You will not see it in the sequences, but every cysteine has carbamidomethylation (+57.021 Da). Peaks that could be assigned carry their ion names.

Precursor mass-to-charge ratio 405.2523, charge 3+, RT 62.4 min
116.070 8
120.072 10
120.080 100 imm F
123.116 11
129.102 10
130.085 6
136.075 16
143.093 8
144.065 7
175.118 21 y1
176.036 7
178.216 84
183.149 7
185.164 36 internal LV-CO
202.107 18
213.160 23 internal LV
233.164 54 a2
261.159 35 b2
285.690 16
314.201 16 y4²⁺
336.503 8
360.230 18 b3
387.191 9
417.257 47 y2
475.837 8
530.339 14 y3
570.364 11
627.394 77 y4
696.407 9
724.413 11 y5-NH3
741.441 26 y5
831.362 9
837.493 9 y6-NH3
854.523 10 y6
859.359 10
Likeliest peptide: FLVLNPIK(gg)R
Confidence: very strong, 99%
Formula: C57H96N16O13; Monoisotopic mass: 1212.7343 Da; Error: +0.7 ppm; Bonds covered: 7 of 8; Source protein: MAP/microtubule affinity-regulating kinase 3 (MARK3, P27448); Observed mass: 1212.735 Da; Stretches of unproven order: F1-L2

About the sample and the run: Biological source: Homo sapiens. Recorded for this sample: strain: HEK293T; material: cells; genotype: mysterin wild type overexpression; extract: K-ε-GG ubiquitin remnant peptide enrichment. Protease for the digest: trypsin. Peptides were fragmented with HCD and the spectra were recorded on Orbitrap Fusion Lumos.